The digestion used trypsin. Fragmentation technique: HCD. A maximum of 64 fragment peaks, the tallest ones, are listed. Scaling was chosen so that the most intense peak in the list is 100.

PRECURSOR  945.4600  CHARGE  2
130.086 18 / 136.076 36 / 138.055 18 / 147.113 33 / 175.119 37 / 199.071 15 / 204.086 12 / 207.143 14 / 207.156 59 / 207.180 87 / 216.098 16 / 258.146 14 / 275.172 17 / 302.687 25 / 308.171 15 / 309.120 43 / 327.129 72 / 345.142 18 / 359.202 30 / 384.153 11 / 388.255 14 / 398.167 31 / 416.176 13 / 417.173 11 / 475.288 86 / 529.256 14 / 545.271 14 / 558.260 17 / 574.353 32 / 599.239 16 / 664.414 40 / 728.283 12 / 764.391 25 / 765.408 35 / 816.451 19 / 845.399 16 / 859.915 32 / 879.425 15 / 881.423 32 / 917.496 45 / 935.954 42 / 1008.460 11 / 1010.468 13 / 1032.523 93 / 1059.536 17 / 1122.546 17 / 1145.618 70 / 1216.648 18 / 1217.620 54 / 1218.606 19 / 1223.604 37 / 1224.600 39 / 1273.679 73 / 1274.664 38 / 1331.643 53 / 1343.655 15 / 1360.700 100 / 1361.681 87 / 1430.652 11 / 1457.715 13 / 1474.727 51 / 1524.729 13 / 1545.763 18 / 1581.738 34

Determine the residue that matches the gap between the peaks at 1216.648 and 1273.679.
Gap of 57.031 observed, consistent with residue mass 57.021 for glycine (G).

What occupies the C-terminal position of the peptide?
It is lysine (K).

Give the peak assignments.
y1	147.113
y2	275.172
y3	388.255
y4	475.288
y5	574.353
y7	816.451
y8	917.496
y9	1032.523
y10	1145.618
y11	1216.648
y12	1273.679
y13	1360.700
y14	1474.727
y15	1545.763
b3	345.142
b4	416.176
y1-17	130.086
y2-17	258.146
y13-17	1343.655
y14-17	1457.715
y15-18^2+	764.391
b2-18	199.071
b3-18	327.129
b4-18	398.167
b6-18	599.239
b8-17	728.283
SQ internal	216.098

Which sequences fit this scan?
ESQANSGALDTNQVSLQK
Est. probability: 0.99
Alternative assignments: nothing close

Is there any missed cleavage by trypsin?
None were missed.

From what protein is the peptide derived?
Neurotrophin receptor-interacting factor homolog (ZNF274, Q96GC6), residues 404 to 421.

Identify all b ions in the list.
b3 and b4.

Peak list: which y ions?
y1, y2, y3, y4, y5, y7, y8, y9, y10, y11, y12, y13, y14 and y15.